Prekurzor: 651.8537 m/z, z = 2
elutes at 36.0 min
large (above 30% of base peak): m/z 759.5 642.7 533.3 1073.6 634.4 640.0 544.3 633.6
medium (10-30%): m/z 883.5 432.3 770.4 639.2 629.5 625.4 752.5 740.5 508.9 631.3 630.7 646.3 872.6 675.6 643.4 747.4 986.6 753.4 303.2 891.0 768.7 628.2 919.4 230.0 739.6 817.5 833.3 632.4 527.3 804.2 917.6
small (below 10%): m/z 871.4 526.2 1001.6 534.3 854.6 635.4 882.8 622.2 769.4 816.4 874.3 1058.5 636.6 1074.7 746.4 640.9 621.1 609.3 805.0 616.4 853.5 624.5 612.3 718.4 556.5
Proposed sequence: TQSNILLTEQR
Estimated confidence: secure, 99%
Alternatives: none found
Mods: none | Formula: C54H95N17O20 | Theoretical neutral mass: 1301.6939 Da | Precursor mass error: -0.8 ppm | Bond coverage: 8 of 10 | Organism: Butyrivibrio fibrisolvens
Matched peaks:
230.0	b2
303.2	y2
432.3	y3
527.3	b5-NH3
533.3	y4
534.3	y4 isotope
544.3	b5
642.7	precursor-H2O^2+
646.3	y5
752.5	b7-H2O
759.5	y6
770.4	b7
853.5	b8-H2O
854.6	y7-H2O or b8-NH3
871.4	b8
872.6	y7
986.6	y8
1073.6	y9
1074.7	y9 isotope

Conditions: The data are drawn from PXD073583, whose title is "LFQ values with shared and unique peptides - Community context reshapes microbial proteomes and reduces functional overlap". Sample conditions: medium: YCFA medium. Peptides were generated by digestion with trypsin. MS/MS fragmentation: CID. Fragments were measured at unit resolution, so match them within 0.5 m/z.